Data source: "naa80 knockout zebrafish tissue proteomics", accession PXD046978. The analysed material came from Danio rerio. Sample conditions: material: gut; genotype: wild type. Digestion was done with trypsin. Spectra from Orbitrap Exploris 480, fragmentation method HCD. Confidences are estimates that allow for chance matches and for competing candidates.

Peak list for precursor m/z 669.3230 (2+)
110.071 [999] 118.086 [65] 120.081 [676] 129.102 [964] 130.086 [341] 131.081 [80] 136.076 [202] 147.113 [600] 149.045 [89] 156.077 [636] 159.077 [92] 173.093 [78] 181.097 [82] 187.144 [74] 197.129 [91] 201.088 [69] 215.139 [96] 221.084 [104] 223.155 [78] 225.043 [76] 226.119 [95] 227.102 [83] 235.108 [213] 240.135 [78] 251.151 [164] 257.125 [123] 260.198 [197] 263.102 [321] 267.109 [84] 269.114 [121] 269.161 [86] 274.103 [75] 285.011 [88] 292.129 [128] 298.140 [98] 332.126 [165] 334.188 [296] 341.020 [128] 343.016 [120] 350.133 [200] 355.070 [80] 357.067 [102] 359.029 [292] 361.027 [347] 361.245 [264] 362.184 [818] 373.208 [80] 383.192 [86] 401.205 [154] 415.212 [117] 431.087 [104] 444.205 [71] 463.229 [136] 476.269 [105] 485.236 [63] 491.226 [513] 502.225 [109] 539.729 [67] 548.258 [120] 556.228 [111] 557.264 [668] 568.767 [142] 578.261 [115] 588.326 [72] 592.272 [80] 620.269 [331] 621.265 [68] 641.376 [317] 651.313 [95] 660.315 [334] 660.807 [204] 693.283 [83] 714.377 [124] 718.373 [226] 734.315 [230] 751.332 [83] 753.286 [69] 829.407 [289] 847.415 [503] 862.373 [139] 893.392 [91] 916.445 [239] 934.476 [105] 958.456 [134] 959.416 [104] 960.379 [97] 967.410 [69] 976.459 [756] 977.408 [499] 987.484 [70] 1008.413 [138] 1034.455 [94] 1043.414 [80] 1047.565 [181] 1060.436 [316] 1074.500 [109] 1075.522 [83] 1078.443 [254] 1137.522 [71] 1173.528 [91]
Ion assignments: 147.113 y1, 260.198 y2, 361.245 y3, 476.269 y4, 718.373 y6, 847.415 y7, 976.459 y8, 557.264 y9^2, 362.184 b3, 491.226 b4, 620.269 b5, 734.315 b6, 862.373 b7, 977.408 b8, 1078.443 b9, 539.729 b9^2, 129.102 y1-H2O, 130.086 y1-NH3, 829.407 y7-H2O, 415.212 y7-H2O^2, 958.456 y8-H2O, 548.258 y9-H2O^2, 960.379 b8-NH3, 1060.436 b9-H2O, 1173.528 b10-H2O, 197.129 a2, 334.188 a3, 463.229 a4, 592.272 a5, 660.315 precursor-H2O^2, 660.807 precursor-NH3^2, 187.144 int(TL-CO), 215.139 int(TL), 223.155 int(IH-CO), 251.151 int(IH), 267.109 int(HE), 110.071 Imm-H
Assignment: (pyro)-QIHEENQDTLK
Confidence: 99%
Modifications: cyclisation to pyroglutamate on the N-terminus
Chemical formula: C56H88N16O22
Bonds covered: 9 of 10
From protein: Transmembrane protein 208 (tmem208, Q6NYP0)
Location: 14-24